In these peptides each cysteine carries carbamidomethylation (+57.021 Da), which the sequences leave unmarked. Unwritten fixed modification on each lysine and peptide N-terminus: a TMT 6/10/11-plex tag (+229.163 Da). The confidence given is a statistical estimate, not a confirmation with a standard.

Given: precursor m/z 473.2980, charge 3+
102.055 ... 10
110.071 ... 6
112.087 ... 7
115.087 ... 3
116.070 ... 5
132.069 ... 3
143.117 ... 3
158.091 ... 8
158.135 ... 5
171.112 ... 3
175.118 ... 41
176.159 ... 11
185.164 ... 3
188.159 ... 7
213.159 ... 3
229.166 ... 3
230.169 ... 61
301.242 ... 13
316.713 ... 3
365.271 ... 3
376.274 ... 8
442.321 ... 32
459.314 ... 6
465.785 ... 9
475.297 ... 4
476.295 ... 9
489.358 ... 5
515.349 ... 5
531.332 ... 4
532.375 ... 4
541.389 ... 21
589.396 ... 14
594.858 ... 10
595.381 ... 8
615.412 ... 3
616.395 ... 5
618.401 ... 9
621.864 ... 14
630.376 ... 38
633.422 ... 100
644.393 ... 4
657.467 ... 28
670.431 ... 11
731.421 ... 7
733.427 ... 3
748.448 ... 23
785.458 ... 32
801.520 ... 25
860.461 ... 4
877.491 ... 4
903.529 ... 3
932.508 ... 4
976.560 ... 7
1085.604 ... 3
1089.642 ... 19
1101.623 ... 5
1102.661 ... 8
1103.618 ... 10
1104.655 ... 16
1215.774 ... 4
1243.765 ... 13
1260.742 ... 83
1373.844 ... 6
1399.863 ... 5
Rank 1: VLVEDTKR
Probability correct: 0.99
Mods: only the fixed ones
Formula: C57[13C]8H114N14[15N]2O18
Error: +1.1 ppm
Cleavages seen: 7 of 7
Taxon: Nematostella vectensis
Precursor neutral mass: 1416.872 Da
Fragment ions: 175.118 -> y1, 532.375 -> y2, 633.422 -> y3, 748.448 -> y4, 877.491 -> y5, 976.560 -> y6, 1089.642 -> y7, 442.321 -> b2, 541.389 -> b3, 670.431 -> b4, 785.458 -> b5, 1243.765 -> b7, 158.091 -> y1-17, 515.349 -> y2-17, 615.412 -> y3-18, 616.395 -> y3-17, 731.421 -> y4-17, 860.461 -> y5-17, 301.242 -> a1, 1215.774 -> a7, 185.164 -> LV-28 internal, 213.159 -> LV internal, 459.314 -> TK internal, 102.055 -> imm. E, 112.087 -> imm. R-17, 230.169 -> tag ion

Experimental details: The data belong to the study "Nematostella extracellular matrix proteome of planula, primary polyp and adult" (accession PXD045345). The sample derives from Nematostella vectensis. Recorded for this sample: material: decellularized mesoglea (extracellular matrix). Protein digestion was performed with trypsin. Spectra were acquired on Q Exactive.